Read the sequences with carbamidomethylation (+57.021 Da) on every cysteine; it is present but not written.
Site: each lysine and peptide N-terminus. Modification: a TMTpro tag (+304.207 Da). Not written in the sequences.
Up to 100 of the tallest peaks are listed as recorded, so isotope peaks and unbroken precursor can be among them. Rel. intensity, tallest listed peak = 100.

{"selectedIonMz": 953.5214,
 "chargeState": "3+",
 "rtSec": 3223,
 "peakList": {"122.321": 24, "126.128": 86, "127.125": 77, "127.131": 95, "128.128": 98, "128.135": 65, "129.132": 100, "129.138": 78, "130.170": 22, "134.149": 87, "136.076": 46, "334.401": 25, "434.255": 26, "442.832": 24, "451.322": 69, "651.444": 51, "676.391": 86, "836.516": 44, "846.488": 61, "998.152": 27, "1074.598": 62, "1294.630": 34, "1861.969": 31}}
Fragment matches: 129.132 tag reporter, 128.128 tag reporter, 127.131 tag reporter, 134.149 tag reporter, 676.391 b3, 126.128 tag reporter, 129.138 tag reporter, 127.125 tag reporter, 451.322 y1, 128.135 tag reporter, 1074.598 b7, 846.488 b5, 651.444 y3, 136.076 imm. Y, 836.516 y5, 434.255 b1
Rank 1: ELELGLDYGTPTMNLAGQSLK
Confidence: 0.90
Modified residues: only the fixed ones; Elemental formula: C114[13C]14H210N26[15N]4O40S; Intensity explained: 86%; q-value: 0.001; Source protein: Protein chibby homolog 1 (Cby1, Q9D1C2); Location: 33-53; Taxon: Mus musculus; Observed mass: 2857.542 Da

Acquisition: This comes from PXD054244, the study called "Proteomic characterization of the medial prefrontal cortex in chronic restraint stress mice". The sample was obtained from Mus musculus. Sample details: material: medial prefrontal cortex. Cleavage enzyme: trypsin. Data were collected on Orbitrap Fusion Lumos.